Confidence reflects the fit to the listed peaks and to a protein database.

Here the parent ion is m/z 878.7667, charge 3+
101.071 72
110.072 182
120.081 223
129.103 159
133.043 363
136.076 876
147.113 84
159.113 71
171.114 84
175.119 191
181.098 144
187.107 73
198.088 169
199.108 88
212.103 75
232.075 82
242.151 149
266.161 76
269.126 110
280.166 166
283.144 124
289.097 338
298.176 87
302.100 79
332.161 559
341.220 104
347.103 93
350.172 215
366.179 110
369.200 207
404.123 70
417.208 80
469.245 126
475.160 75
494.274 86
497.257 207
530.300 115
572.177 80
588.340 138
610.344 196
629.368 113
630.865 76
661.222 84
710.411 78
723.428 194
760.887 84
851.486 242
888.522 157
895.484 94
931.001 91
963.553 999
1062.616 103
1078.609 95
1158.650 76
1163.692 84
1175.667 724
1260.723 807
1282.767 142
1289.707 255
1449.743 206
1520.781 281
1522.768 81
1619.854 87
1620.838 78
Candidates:
#1 AGC(+57.02)ADDALAGLVAC(+57.02)NPNLQLLQGHR, 99%
Molecular formula: C109H180N36O36S2
Calculated mass: 2633.2802 Da
Share of listed intensity explained: 43%
Bonds covered: 17 of 24
Protein match: Triokinase/FMN cyclase (TKFC, Q3LXA3)
Observed mass: 2633.278 Da
Assignments:
a2 101.071
immonium H 110.072
immonium C(cam) 133.043
y1 175.119
internal LAG 242.151
b3 289.097
internal ADD 302.100
internal AGLV 341.220
internal C(+57.02)AD 347.103
y3 369.200
internal GC(+57.02)AD 404.123
b5 475.160
y4 497.257
b6-H2O 572.177
y10^2 588.340
y5 610.344
b7 661.222
y6 723.428
y13^2 760.887
y7 851.486
y16^2 895.484
y17^2 931.001
y9 1078.609
y10-NH3 1158.650
y10 1175.667
y11 1289.707
y12 1449.743
y13 1520.781
y14 1619.854

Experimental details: The biological material was derived from Homo sapiens. Sample conditions: material: liver tissue; method: LC-MS/MS, Q Exactive HF. These are HCD spectra.